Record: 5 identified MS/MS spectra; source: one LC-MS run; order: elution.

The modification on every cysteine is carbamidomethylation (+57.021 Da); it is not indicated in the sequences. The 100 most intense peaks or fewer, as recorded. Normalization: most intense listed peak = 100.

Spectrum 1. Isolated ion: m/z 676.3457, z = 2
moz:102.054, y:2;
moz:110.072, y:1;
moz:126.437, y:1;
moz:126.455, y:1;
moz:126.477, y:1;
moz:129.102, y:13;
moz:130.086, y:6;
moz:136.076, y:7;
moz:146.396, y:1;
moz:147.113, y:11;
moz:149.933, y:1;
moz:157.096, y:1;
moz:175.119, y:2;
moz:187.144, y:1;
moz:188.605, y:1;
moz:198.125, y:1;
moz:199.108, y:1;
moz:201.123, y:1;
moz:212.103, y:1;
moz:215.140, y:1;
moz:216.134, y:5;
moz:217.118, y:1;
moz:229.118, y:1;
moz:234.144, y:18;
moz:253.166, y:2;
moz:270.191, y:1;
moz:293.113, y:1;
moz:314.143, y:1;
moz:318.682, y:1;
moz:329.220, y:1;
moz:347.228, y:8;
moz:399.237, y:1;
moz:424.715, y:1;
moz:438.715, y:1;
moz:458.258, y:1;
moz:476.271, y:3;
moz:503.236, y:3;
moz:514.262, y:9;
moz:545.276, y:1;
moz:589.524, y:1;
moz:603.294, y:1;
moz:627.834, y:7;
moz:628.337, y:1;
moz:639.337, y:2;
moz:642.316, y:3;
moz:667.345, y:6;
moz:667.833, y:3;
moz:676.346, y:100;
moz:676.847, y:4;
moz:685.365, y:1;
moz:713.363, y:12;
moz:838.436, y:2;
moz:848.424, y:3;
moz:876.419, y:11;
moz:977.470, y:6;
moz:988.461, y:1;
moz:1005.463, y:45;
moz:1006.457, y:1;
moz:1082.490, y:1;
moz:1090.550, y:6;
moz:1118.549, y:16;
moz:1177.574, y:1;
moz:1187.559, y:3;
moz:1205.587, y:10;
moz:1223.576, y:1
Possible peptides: {"LREDQAYELSK": "almost certain"}
Assignments:
y1	147.113
y2	234.144
y3	347.228
y4	476.271
y5	639.337
y7	838.436
y9	1082.490
b2	270.191
b3	399.237
b4	514.262
b5	642.316
b6	713.363
b7	876.419
b7 2+	438.715
b8	1005.463
b8 2+	503.236
b9	1118.549
b10	1205.587
b10 2+	603.294
y1-H2O	129.102
y1-NH3	130.086
y2-H2O	216.134
y2-NH3	217.118
y3-H2O	329.220
y4-H2O	458.258
b2-NH3	253.166
b10-H2O	1187.559
a6	685.365
a7	848.424
a8	977.470
a9	1090.550
precursor-H2O 2+	667.345
precursor-NH3 2+	667.833
precursor 2+	676.346
int. LS	201.123
int. YE	293.113
Imm-E	102.054
Imm-Y	136.076
precursor 2+ iso1	676.847

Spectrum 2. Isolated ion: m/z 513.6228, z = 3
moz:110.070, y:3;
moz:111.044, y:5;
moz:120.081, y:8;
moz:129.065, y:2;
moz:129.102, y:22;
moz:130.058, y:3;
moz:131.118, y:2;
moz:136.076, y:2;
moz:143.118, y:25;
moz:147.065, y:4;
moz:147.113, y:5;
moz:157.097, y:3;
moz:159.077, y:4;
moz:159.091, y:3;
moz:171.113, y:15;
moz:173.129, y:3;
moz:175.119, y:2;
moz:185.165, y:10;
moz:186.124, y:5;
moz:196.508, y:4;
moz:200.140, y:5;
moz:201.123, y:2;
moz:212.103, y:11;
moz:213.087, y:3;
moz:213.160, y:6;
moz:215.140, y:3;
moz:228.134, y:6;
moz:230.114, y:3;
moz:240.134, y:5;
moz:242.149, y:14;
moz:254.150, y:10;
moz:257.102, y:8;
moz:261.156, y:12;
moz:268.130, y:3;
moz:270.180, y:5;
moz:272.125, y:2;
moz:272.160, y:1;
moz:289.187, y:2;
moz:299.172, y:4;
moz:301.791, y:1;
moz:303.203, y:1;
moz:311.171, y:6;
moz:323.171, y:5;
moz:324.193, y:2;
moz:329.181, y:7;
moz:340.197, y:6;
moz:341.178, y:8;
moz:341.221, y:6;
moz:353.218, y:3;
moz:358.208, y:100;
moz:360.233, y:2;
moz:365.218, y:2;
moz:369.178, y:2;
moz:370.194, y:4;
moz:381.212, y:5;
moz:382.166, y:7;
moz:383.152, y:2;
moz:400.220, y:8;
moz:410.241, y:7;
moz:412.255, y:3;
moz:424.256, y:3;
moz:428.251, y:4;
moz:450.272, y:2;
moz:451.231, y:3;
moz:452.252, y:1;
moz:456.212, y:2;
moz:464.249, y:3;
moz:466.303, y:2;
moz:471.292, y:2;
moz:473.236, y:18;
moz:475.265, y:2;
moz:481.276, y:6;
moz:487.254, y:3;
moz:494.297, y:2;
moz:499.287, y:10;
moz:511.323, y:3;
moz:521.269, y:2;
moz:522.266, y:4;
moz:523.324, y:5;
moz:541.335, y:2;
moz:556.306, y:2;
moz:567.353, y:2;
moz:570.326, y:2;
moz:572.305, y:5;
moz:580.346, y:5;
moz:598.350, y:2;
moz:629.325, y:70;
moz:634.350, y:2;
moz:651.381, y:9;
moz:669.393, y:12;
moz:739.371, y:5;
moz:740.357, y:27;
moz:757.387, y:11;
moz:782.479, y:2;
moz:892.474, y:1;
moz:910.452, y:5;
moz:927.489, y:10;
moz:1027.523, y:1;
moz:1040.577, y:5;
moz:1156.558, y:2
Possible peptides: {"ASIQVLGLQGVDPNK": "almost certain"}
Assignments:
y1	147.113
y2	261.156
y3	358.208
y4	473.236
y5	572.305
y6	629.325
y7	757.387
y9	927.489
y9 2+	464.249
y10	1040.577
y11 2+	570.326
y12 2+	634.350
b2	159.077
b3	272.160
b4	400.220
b5	499.287
b7	669.393
b8	782.479
y1-H2O	129.102
y3-H2O	340.197
y3-NH3	341.178
y4-NH3	456.212
y7-H2O	739.371
y7-NH3	740.357
y7-H2O 2+	370.194
b3-H2O	254.150
b5-H2O	481.276
b7-H2O	651.381
a5	471.292
int. LG-CO	143.118
int. GV	157.097
int. LG	171.113
int. SI-CO	173.129
int. VL-CO	185.165
int. QV-CO	200.140
int. SI	201.123
int. PN	212.103
int. DP	213.087
int. VL	213.160
int. QV	228.134
int. IQ	242.149
int. VLG	270.180
int. GVD	272.125
int. GLQ	299.172
int. SIQ-H2O	311.171
int. SIQ	329.181
int. IQV	341.221
int. GVDP	369.178
int. LGLQ	412.255
int. SIQV	428.251

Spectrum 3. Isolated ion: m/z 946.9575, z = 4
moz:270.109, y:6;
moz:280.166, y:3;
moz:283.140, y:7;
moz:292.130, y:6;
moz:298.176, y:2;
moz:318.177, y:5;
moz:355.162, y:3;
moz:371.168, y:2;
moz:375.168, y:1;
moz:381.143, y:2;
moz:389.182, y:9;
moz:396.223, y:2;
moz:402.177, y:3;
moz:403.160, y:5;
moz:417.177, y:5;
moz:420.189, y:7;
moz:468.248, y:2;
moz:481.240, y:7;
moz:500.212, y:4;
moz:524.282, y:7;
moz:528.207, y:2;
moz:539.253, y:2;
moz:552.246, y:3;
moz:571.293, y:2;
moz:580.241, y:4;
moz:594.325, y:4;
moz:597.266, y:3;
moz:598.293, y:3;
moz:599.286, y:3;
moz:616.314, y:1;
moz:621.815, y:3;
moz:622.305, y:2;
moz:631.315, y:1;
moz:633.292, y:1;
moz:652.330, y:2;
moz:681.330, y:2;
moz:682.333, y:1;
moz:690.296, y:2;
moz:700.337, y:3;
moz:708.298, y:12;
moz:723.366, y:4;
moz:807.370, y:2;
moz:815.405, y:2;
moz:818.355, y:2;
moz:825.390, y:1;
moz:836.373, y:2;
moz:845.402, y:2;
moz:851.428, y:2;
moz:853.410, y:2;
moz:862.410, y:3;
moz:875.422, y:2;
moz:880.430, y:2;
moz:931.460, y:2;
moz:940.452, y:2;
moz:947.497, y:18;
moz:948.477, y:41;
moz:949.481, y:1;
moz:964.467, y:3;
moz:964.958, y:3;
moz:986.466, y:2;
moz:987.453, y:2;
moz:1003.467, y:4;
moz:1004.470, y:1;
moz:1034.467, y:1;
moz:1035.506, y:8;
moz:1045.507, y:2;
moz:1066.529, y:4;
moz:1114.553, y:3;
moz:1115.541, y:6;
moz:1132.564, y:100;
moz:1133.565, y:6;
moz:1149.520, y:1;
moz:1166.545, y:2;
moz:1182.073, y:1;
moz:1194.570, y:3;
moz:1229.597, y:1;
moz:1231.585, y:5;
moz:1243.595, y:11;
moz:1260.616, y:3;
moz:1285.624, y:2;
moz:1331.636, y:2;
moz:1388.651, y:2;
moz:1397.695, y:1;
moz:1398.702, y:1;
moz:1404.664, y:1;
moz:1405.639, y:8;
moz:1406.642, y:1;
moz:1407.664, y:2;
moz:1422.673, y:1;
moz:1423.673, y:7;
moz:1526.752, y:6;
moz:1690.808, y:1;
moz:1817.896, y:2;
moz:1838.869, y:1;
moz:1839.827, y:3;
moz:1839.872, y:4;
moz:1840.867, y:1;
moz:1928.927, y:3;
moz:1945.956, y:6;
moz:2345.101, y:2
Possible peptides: {"QQYPVTYGDNKQPGQIQPDGFYQPSPQELYGNK": "almost certain"}
Assignments:
y3	318.177
y4	481.240
y5	594.325
y6	723.366
y7	851.428
y9	1035.506
y10	1132.564
y11	1260.616
y12	1423.673
y16	1839.872
y21 2+	1182.073
b3	420.189
b5	616.314
b7	880.430
b12	1422.673
b16	1817.896
b17	1945.956
y8-NH3	931.460
y10-H2O	1114.553
y10-NH3	1115.541
y11-NH3	1243.595
y11-H2O 2+	621.815
y11-NH3 2+	622.305
b3-H2O	402.177
b3-NH3	403.160
b4-NH3	500.212
b5-H2O	598.293
b5-NH3	599.286
b6-NH3	700.337
b7-H2O	862.410
b9-H2O	1034.467
b12-H2O	1404.664
b12-NH3	1405.639
b17-NH3	1928.927
b17-H2O 2+	964.467
b21-NH3	2345.101
int. PDG	270.109
int. PVT-H2O	280.166
int. QPG	283.140
int. QY	292.130
int. PVT	298.176
int. PQE	355.162
int. QYP	389.182
int. PGQI	396.223
int. PDGF	417.177
int. PQEL	468.248
int. PGQIQ	524.282
int. PDGFY	580.241
int. PQELY	631.315
int. PVTYGD	633.292
int. PSPQEL	652.330
int. PDGFYQ	708.298
y10 iso1	1133.565
b12-NH3 iso1	1406.642
y16 iso1	1840.867

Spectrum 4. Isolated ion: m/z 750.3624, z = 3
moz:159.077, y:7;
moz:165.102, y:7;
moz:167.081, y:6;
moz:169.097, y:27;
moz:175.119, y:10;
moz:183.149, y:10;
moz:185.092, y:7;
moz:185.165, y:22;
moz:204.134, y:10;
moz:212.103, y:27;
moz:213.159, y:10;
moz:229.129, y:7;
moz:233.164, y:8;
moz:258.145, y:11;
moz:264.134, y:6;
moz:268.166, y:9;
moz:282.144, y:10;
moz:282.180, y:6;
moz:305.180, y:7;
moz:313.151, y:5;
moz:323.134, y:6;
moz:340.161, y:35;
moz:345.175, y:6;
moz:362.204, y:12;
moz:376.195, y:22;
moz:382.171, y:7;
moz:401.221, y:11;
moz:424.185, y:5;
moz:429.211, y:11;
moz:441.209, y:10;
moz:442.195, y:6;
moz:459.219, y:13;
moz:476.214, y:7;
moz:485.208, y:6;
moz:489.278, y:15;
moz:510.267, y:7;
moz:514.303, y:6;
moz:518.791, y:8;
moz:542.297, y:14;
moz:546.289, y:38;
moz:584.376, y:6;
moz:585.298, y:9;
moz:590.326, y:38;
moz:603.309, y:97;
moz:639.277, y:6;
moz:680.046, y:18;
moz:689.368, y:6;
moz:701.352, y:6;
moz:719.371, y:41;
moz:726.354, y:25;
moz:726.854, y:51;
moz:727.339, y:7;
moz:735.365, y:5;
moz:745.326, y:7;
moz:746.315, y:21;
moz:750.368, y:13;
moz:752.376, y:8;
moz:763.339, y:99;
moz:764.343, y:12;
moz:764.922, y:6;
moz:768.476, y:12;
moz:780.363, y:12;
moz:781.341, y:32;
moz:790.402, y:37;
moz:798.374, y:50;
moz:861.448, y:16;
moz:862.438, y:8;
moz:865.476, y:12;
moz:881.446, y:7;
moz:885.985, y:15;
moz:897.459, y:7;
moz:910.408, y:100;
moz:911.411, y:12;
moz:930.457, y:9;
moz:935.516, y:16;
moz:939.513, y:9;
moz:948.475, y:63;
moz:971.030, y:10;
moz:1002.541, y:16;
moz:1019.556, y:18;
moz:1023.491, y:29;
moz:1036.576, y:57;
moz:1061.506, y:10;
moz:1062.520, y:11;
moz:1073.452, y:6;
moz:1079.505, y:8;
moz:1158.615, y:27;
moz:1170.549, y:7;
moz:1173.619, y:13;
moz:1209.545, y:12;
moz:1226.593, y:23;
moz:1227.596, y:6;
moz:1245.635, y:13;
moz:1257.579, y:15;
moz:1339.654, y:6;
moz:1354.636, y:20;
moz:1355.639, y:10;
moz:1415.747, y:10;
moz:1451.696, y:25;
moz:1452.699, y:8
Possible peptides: {"SGLSNPNQPPSFLFCGPSGTGK": "almost certain"}
Assignments:
y2	204.134
y3	305.180
y4	362.204
y6	546.289
y7	603.309
y8	763.339
y8 2+	382.171
y9	910.408
y10	1023.491
y11	1170.549
y12	1257.579
y13	1354.636
y14	1451.696
y14 2+	726.354
b3	258.145
b4	345.175
b5	459.219
b8	798.374
b11	1079.505
b12	1226.593
b13	1339.654
y7-H2O	585.298
y8-H2O	745.326
y8-NH3	746.315
b5-H2O	441.209
b5-NH3	442.195
b8-H2O	780.363
b8-NH3	781.341
b11-H2O	1061.506
b12-NH3	1209.545
int. GT	159.077
int. PS-H2O	167.081
int. PS	185.092
int. NP	212.103
int. PPS-H2O	264.134
int. PPS	282.144
int. PNQ	340.161
int. PPSF	429.211
int. PPSFL	542.297
int. PPSFLF	689.368
y8 iso1	764.343
y9 iso1	911.411
b12 iso1	1227.596
y13 iso1	1355.639
y14 iso1	1452.699

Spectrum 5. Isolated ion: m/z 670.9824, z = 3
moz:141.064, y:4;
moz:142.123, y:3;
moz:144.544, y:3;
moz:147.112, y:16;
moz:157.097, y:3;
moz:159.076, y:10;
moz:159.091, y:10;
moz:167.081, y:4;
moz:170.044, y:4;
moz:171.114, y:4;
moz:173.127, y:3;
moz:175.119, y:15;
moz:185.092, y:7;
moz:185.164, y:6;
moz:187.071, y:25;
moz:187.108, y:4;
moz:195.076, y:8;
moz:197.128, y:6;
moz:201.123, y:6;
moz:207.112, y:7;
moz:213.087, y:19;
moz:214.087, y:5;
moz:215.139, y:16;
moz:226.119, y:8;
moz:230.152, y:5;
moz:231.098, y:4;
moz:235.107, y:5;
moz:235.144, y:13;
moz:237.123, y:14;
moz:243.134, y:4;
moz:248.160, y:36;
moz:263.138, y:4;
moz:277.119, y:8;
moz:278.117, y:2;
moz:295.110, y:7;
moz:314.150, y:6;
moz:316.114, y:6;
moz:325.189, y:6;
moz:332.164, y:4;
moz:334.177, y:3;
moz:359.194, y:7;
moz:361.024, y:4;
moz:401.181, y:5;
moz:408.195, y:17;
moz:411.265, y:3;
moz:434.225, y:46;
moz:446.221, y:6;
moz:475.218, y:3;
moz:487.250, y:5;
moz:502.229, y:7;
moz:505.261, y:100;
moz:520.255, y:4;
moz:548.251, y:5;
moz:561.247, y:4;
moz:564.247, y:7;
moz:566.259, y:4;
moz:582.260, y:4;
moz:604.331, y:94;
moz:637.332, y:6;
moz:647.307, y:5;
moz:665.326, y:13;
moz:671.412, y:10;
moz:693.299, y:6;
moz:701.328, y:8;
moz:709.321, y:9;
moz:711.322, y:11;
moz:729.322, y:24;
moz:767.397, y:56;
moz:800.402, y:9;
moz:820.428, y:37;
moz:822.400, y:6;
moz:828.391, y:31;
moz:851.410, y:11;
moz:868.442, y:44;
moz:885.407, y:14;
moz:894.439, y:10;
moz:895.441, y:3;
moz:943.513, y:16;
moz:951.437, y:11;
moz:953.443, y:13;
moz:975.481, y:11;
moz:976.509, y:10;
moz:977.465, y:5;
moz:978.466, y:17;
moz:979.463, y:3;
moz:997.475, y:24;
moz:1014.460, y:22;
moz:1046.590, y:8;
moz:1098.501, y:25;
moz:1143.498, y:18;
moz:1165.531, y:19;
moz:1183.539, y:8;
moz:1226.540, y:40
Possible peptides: {"YPSFSFVGEETYVAGETK": "almost certain"}
Assignments:
y1	147.112
y2	248.160
y4	434.225
y5	505.261
y6	604.331
y7	767.397
y8	868.442
y9	997.475
y11	1183.539
b5	582.260
b6	729.322
b7	828.391
b8	885.407
b9	1014.460
b10	1143.498
y2-H2O	230.152
y3-H2O	359.194
y5-H2O	487.250
y8-NH3	851.410
y11-H2O	1165.531
b5-H2O	564.247
b6-H2O	711.322
b11-H2O	1226.540
a6	701.328
a7	800.402
int. VG	157.097
int. GE-CO	159.076
int. PS-H2O	167.081
int. VA	171.114
int. PS	185.092
int. GE	187.071
int. SF-CO	207.112
int. ET-H2O	213.087
int. ET	231.098
int. SF	235.107
int. YV-CO	235.144
int. YV	263.138
int. GEE	316.114
int. SFV	334.177
int. PSFSF	566.259
int. PSFSFV	665.326

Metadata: Sample origin: Sordaria macrospora. Recorded for this sample: strain: R19027 (wild type); genotype: wild type; genome: PRJNA391581; material: mycelium; time: 7 days; medium: BMM liquid medium; method: trypsin digestion, pH 8. Digestion was done with trypsin.